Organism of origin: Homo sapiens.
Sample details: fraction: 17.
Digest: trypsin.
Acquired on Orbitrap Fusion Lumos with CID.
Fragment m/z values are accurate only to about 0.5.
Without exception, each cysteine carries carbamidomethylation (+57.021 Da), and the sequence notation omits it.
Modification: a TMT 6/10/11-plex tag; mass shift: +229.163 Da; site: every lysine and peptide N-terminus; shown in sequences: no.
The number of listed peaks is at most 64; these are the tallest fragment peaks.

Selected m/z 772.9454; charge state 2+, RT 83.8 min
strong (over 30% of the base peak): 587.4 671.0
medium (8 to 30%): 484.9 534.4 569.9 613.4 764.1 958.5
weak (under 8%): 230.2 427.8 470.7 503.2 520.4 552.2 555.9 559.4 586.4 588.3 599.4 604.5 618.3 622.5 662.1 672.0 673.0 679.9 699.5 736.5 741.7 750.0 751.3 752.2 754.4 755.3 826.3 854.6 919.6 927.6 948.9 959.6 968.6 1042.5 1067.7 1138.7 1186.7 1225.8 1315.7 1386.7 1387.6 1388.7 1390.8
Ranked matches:
* KPGINVASDW: 0.99
Chemical formula: C65[13C]8H115N15[15N]2O19
Calculated mass: 1543.8764 Da
Precursor error: -0.1 ppm
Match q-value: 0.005
From protein: Neutral alpha-glucosidase AB (GANAB, Q14697)
Organism: Homo sapiens
Measured neutral mass: 1543.876 Da
Termini: one end was not made by the enzyme
Peaks accounted for: 958.5 [y9]; 587.4 [b1 +K]; 741.7 [b3 +PG]; 854.6 [b4 +I]; 968.6 [b5 +N]; 484.9 [b5^2+]; 1067.7 [b6 +V]; 534.4 [b6^2+]; 1138.7 [b7 +A]; 569.9 [b7^2+]; 1225.8 [b8 +S]; 613.4 [b8^2+]; 671.0 [b9^2+ +D]; 559.4 [a1]; 764.1 [parent-H2O^2+]; 588.3 [b1 13C]; 959.6 [y9 13C]